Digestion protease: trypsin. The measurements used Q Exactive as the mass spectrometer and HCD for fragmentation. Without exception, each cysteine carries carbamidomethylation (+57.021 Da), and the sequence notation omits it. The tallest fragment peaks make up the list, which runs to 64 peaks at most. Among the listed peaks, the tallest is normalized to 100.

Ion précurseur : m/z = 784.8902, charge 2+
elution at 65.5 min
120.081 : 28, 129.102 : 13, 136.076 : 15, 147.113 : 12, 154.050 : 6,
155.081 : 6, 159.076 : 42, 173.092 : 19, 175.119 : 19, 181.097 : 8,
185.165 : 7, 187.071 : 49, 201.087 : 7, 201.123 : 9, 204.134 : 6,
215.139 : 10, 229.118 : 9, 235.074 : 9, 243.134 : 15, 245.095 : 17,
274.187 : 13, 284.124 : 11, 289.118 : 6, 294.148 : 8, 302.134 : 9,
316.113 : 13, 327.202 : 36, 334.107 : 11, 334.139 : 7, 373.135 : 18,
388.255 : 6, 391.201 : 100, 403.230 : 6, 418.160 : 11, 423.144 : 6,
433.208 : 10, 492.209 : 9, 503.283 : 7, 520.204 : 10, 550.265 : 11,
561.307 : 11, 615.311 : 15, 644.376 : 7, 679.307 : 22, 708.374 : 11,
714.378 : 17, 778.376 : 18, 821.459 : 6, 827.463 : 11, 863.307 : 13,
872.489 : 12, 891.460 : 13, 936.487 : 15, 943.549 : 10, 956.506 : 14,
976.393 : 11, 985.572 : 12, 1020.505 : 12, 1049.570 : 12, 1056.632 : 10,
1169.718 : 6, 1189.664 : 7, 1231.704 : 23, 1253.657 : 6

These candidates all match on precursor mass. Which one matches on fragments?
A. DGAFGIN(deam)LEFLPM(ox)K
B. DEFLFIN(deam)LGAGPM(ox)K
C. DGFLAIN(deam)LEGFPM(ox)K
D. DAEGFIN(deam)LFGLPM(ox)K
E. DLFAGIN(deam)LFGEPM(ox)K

D
Per candidate, the matched b and y ions number 4 for A, 3 for B, 4 for C, 13 for D and 4 for E.

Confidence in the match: firm
Annotated peaks:
- 120.081: imm F
- 129.102: y1-H2O
- 147.113: y1
- 159.076: a2
- 187.071: b2
- 294.148: y2
- 316.113: b3
- 327.202: y3-CH4SO
- 334.139: int. EGF
- 373.135: b4
- 391.201: y3
- 433.208: int. GFIN(deam)
- 492.209: a5
- 520.204: b5
- 561.307: y5
- 644.376: y6-CH4SO
- 708.374: y6
- 821.459: y7
- 872.489: y8-CH4SO
- 936.487: y8
- 985.572: y9-CH4SO
- 1049.570: y9
- 1189.664: y11-CH4SO
- 1253.657: y11